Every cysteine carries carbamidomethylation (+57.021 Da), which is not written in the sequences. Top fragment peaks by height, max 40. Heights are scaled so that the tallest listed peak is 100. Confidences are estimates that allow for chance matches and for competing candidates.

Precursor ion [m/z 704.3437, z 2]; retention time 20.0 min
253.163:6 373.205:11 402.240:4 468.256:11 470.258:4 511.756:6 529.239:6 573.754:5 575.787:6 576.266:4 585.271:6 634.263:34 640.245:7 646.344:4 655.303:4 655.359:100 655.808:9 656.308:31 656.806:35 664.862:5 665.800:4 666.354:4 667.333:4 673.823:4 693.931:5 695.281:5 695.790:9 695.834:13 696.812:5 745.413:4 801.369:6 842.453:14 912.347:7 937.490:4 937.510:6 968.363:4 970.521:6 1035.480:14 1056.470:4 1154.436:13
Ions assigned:
373.205 → y3
745.413 → y7
842.453 → y8
970.521 → y9
1035.480 → b10
253.163 → b3-H2O
468.256 → b5-H3PO4
666.354 → b7-H3PO4
937.510 → b10-H3PO4
655.359 → p-H3PO4++
695.834 → p-NH3++
470.258 → internal PTSLA
ID: KAAS[Phospho]QPTSLAPEK
Match confidence: 90%
Close rivals: n/a
Formula: C57H99N16O23P | Intensity explained: 44% | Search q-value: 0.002 | Protein: Membrane-bound acylglycerophosphatidylinositol O-acyltransferase MBOAT7 (MBOAT7, Q96N66) | Measured neutral mass: 1406.673 Da | Order taken from the database: K1-S4, T7-A10, P11-K13

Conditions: This one is from Homo sapiens. Peptides were generated by digestion with trypsin. Instrument | autoflex.